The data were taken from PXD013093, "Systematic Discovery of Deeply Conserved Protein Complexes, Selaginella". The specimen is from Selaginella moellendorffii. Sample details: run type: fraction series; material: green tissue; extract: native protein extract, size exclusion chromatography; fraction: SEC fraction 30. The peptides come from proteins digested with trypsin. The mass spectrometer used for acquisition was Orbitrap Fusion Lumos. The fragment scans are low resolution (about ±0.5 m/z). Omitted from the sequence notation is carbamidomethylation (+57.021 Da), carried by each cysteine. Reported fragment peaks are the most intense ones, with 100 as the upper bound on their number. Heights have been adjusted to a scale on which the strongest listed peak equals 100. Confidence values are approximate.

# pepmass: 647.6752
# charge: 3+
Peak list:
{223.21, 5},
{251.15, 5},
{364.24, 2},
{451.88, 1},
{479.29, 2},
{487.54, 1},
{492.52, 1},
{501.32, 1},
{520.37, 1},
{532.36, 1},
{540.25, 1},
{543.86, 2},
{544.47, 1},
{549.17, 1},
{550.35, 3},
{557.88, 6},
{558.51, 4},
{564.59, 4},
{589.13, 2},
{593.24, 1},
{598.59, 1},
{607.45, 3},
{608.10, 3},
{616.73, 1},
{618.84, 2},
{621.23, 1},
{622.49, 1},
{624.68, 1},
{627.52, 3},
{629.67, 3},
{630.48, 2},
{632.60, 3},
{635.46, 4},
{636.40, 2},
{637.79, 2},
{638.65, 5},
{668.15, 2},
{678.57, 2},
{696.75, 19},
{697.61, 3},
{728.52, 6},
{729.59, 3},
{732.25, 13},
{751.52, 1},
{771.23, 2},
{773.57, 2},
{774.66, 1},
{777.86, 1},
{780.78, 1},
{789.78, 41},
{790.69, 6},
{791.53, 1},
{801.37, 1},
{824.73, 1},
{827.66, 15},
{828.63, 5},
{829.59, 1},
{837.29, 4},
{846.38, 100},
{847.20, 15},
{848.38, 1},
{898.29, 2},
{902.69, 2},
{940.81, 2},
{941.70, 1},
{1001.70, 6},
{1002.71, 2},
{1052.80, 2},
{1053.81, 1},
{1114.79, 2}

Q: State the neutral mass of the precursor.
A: Result 1940.004 Da; calc: (m/z − 1.00728) × 3.

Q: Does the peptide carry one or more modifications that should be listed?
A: Negative.

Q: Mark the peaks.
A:
846.38: y16++
789.78: y15++
696.75: y13++
827.66: y7+
732.25: y14++
728.52: y6+
557.88: b11++
1001.70: b10+
223.21: a2+
828.63: y7+ M+1
251.15: b2+
550.35: b5+
729.59: y6+ M+1
632.60: y11++
627.52: y5+
668.15: y12++
1002.71: b10+ M+1
589.13: y10++
940.81: y8+
1114.79: b11+
898.29: b17++
364.24: b3+
941.70: y8+ M+1

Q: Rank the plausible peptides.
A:
* SYLDAGASHVIVTSFVFK - confident, 99%

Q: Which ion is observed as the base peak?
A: The identity of the m/z 846.38 peak is y16++: the last 16 residues (LDAGASHVIVTSFVFK), charge 2+.

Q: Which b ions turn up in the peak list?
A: b2, b3, b5, b10, b11 and b17.

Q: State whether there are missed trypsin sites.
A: None present.